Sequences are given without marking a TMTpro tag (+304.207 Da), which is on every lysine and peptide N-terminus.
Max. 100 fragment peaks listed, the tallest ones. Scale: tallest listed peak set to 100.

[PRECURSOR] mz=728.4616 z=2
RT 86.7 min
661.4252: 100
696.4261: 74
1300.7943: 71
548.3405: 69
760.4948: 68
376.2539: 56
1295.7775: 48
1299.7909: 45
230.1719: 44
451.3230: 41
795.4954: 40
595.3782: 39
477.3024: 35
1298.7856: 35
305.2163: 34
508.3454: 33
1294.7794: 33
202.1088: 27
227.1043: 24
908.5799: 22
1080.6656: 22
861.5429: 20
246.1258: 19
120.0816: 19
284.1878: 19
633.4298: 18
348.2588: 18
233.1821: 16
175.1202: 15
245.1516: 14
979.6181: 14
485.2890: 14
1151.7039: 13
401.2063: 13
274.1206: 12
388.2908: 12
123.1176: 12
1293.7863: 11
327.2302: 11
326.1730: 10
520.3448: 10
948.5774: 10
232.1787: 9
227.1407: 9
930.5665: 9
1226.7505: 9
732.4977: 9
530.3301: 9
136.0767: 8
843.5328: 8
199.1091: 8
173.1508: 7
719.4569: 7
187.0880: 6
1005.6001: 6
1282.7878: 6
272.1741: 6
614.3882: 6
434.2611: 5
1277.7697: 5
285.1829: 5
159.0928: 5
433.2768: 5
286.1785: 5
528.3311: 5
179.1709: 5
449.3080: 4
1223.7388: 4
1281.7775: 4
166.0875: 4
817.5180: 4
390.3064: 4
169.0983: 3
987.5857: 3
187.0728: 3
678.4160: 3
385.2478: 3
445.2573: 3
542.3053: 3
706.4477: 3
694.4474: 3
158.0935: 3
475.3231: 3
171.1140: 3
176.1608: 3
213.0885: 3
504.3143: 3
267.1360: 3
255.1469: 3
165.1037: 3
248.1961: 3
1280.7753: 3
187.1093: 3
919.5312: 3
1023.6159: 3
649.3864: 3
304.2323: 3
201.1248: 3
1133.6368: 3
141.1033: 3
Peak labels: 201.1248 = int VT | 286.1785 = int TAL | 305.2163 = cleaved tag | 348.2588 = a1 | 376.2539 = b1 | 385.2478 = int TALV | 449.3080 = a2 | 451.3230 = y1 | 477.3024 = b2 | 508.3454 = y2 | 520.3448 = a3 | 530.3301 = b3-H2O | 548.3405 = b3 | 595.3782 = y3 | 633.4298 = a4 | 661.4252 = b4 | 678.4160 = y4-H2O | 696.4261 = y4 | 719.4569 = precursor-H2O 2+ | 732.4977 = a5 | 760.4948 = b5 | 795.4954 = y5 | 843.5328 = b6-H2O | 861.5429 = b6 | 908.5799 = y6 | 930.5665 = b7-H2O | 948.5774 = b7 | 979.6181 = y7 | 987.5857 = b8-H2O | 1005.6001 = b8 | 1080.6656 = y8
Matches:
1. ATALVTSGK [99%]
Theoretical neutral mass: 1454.8954 Da
Error: +9.1 ppm
Backbone bonds with an ion: 8 of 8
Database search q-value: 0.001
Source protein: Ubiquitin-associated protein 2 (Ubap2, Q91VX2)
Position in protein: 798-806
Measured neutral mass: 1454.909 Da
Order not shown by the fragments: none

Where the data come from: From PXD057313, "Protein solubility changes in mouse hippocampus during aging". Organism(s): Mus musculus. The digest was prepared with trypsin. The instrument was Orbitrap Exploris 480, and the fragmentation method was HCD.